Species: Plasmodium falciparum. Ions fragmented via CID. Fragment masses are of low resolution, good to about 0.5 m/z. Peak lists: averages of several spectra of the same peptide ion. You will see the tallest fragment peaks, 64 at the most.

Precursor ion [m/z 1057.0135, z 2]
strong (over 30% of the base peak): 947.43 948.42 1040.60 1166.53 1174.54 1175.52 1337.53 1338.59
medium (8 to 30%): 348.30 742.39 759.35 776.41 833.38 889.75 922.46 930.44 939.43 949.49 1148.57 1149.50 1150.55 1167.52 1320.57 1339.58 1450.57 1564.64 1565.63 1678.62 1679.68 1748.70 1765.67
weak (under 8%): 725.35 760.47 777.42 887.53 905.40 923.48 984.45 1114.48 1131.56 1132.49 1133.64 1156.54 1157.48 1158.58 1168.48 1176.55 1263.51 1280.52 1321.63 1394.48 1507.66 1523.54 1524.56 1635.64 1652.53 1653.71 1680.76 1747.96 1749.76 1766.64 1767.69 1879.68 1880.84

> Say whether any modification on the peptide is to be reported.
Negative.

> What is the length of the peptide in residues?
18 amino acid residues.

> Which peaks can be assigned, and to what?
y3 +NSK	348.30
y7	833.38
y8 +N	947.43
y10 +NI	1174.54
y11 +Y	1337.53
y12 +I	1450.57
y13 +N	1564.64
y14 +N	1678.62
y15^2 +V	889.75
b7	776.41
b8 +Y	939.43
b10 +NI	1166.53
b11 +N	1280.52
b12 +N	1394.48
b13 +E	1523.54
b15 +EI	1765.67
y8-NH3	930.44
y10-H2O	1156.54
y10-NH3	1157.48
y11-NH3	1320.57
b7-NH3	759.35
b8-NH3	922.46
b10-H2O	1148.57
b10-NH3	1149.50
b11-NH3	1263.51
b14-NH3	1635.64
b15-NH3	1748.70
b7-NH3 M+1	760.47
b7 M+1	777.42
b8-NH3 M+1	923.48
y8 M+1	948.42
b10-NH3 M+1	1150.55
y10-NH3 M+1	1158.58
b10 M+1	1167.52
y10 M+1	1175.52
y11-NH3 M+1	1321.63
y11 M+1	1338.59
b13 M+1	1524.56
y13 M+1	1565.63
y14 M+1	1679.68
b15-NH3 M+1	1749.76
b15 M+1	1766.64

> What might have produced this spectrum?
STFVNNIYNINNEEINSK - 99%

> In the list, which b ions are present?
b7, b8, b10, b11, b12, b13 and b15.

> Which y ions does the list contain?
y3, y7, y8, y10, y11, y12, y13, y14 and y15.